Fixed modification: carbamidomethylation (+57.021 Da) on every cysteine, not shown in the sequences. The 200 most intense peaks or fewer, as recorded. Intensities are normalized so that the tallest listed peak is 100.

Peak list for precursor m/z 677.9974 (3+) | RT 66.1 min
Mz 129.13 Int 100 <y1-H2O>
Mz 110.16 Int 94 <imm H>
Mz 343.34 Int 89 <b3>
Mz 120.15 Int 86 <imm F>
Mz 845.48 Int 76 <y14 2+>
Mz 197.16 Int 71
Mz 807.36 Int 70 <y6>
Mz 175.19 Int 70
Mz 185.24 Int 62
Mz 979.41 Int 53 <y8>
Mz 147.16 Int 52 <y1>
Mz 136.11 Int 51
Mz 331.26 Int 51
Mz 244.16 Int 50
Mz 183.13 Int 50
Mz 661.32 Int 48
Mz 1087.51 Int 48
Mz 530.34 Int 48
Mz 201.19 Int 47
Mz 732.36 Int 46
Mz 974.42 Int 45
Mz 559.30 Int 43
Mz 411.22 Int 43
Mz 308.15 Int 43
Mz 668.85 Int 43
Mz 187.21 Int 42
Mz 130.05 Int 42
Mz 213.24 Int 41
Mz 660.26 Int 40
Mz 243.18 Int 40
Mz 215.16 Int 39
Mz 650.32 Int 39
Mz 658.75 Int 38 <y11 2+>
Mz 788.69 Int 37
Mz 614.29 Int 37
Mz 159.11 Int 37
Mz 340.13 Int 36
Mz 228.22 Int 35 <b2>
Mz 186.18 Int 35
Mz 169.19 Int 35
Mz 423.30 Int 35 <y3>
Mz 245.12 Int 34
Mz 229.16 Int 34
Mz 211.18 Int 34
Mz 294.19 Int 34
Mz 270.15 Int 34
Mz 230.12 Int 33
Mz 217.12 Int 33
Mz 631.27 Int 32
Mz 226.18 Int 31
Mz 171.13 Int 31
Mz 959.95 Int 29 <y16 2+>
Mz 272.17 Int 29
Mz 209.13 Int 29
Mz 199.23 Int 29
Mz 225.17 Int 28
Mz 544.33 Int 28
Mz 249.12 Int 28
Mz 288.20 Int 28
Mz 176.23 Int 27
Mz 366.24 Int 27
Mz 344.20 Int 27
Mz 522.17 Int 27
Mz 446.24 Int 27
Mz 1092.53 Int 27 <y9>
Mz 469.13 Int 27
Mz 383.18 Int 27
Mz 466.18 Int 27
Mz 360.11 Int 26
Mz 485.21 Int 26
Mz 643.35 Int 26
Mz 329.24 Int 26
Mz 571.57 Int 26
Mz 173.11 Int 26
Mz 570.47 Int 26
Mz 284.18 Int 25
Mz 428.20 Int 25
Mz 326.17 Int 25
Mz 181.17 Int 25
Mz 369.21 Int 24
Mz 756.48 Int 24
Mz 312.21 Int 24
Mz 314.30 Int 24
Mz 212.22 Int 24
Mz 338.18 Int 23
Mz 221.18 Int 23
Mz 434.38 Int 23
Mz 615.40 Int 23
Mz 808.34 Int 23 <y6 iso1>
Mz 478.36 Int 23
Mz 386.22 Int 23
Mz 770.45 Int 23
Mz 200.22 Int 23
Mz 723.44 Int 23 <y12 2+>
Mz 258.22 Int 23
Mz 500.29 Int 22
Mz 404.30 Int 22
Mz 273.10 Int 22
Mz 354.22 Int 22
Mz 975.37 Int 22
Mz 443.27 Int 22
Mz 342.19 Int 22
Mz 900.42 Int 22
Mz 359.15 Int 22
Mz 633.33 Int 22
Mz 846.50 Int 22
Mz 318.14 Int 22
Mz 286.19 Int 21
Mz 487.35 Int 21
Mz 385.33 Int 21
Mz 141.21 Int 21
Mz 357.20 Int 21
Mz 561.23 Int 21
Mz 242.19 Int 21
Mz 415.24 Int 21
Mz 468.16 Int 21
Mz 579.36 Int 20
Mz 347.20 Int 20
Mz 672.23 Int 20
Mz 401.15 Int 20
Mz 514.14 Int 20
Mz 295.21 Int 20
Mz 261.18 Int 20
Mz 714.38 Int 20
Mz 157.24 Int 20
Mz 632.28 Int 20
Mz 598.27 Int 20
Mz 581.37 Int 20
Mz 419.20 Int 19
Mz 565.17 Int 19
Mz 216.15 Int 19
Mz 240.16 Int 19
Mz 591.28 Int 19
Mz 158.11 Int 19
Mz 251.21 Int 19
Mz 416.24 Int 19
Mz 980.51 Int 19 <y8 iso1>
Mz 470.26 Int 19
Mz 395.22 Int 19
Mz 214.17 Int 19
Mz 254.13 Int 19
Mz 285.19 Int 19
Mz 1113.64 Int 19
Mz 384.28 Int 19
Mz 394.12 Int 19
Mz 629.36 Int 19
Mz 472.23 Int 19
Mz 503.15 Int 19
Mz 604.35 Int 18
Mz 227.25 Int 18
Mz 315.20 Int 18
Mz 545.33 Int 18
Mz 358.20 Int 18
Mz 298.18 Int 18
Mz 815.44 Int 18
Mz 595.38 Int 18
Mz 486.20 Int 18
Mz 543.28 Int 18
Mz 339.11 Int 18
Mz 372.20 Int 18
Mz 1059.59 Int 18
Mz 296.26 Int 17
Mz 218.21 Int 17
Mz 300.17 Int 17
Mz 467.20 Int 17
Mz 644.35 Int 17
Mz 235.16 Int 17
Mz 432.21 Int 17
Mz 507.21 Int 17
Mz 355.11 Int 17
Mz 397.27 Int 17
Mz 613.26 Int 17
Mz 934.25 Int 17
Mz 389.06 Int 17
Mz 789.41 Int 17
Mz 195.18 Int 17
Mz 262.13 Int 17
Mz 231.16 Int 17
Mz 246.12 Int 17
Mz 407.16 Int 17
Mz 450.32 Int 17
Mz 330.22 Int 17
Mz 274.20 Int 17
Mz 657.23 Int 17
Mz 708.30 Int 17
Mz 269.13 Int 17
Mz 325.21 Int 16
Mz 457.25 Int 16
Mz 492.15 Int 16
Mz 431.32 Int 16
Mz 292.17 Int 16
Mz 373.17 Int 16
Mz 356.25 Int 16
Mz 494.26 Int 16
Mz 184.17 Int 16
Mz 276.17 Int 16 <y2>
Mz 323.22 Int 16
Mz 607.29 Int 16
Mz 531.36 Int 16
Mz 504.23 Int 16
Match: LNDLMESHIGDIRDFEK (prob. 0.99)
PTMs: none | Molecular formula: C87H138N24O30S | Precursor mass error: -1.4 ppm | Intensity explained: 16% | Bonds covered: 11 of 16 | Neutral mass: 2030.970 Da | Residues whose order the peaks leave open: L4-M5, S7-H8, G10-D11, I12-D14

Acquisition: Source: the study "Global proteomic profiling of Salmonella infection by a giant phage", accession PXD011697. The sample was obtained from Salmonella phage SPN3US. Sample details: material: cells; medium: M9CA medium with glucose. Digest: trypsin. Instrument: Orbitrap Fusion Lumos. MS2 resolution: low (0.5 m/z tolerance).